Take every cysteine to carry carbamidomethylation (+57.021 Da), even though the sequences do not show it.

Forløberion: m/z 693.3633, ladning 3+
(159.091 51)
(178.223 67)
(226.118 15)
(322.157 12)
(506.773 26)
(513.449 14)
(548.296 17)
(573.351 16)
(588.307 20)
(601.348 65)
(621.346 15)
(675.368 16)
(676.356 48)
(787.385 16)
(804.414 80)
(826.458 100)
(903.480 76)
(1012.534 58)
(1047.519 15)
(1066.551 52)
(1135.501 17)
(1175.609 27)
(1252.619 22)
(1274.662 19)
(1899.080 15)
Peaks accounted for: {"y3": 548.296, "y4": 676.356, "y5": 804.414, "y6": 903.480, "y7": 1066.551, "y8": 1252.619, "b5": 601.348, "b7": 826.458, "b8": 1012.534, "b8(2+)": 506.773, "b9": 1175.609, "b9(2+)": 588.307, "b10": 1274.662, "y5-17": 787.385, "a5": 573.351, "int PQ": 226.118, "immonium W": 159.091}
Assignment: RPTFVPQWYVQQMK[+114.0429]R (confident)
Modified residues: a diglycine remnant of ubiquitin on K14
Elemental formula: C95H144N28O23S
Calculated monoisotopic mass: 2077.0680 Da
Precursor error: +0.0 ppm
Share of listed intensity explained: 80%
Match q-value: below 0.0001
Protein: Zinc finger CCCH-type antiviral protein 1 (ZC3HAV1, Q7Z2W4)
Location: 682-696
Protein's organism: Homo sapiens
Residues whose order the peaks leave open: R1-V5, P6-Q7, M13-R15

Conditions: Species: Homo sapiens. Enzymatic digestion was performed using trypsin. Instrument = Orbitrap Fusion Lumos; fragmentation = HCD.